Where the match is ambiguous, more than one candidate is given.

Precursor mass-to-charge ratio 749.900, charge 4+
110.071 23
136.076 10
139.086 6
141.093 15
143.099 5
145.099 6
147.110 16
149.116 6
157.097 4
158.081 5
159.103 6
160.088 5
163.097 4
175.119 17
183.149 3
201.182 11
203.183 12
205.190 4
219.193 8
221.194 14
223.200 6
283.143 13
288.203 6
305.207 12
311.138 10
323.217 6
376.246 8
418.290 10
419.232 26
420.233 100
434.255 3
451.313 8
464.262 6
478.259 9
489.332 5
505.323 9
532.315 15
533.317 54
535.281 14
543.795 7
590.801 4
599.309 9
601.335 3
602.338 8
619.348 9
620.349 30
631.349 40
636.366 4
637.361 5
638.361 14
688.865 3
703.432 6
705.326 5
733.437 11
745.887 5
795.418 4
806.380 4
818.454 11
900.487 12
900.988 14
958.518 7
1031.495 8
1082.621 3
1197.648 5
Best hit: (itraq8)-ALVDDHNQPIVNN(deam)FRPPQPLNHR - 0.98
Modifications: an iTRAQ 8-plex tag on the N-terminus and deamidation on N13; Elemental formula: C125[13C]7H206N41[15N]O38; Backbone bonds with an ion: 14 of 22; Source protein: Carbonic anhydrase (L7VX65); Taxon: Penaeus vannamei; Measured neutral mass: 2995.571 Da; Order not fixed by the main ion series: V3-D4, P9-I10, F14-R15, P16-Q18, P19-H22
Peak identities: 175.119 = y1, 636.366 = y5, 958.518 = y8, 631.349 = y10^2, 688.865 = y11^2, 745.887 = y12^2, 795.418 = y13^2, 900.487 = y15^2, 376.246 = b1, 489.332 = b2, 703.432 = b4, 818.454 = b5, 478.259 = b6^2, 535.281 = b7^2, 599.309 = b8^2, 590.801 = b8-NH3^2, 110.071 = imm H, 900.988 = y15^2 M+1

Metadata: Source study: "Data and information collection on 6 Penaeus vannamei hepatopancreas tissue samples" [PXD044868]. Sample from Penaeus vannamei. Sample conditions: material: hepatopancreas; treatment: white spot syndrome virus infection; time: 12 h post infection. Digest: trypsin. The mass spectrometer used for acquisition was Q Exactive HF.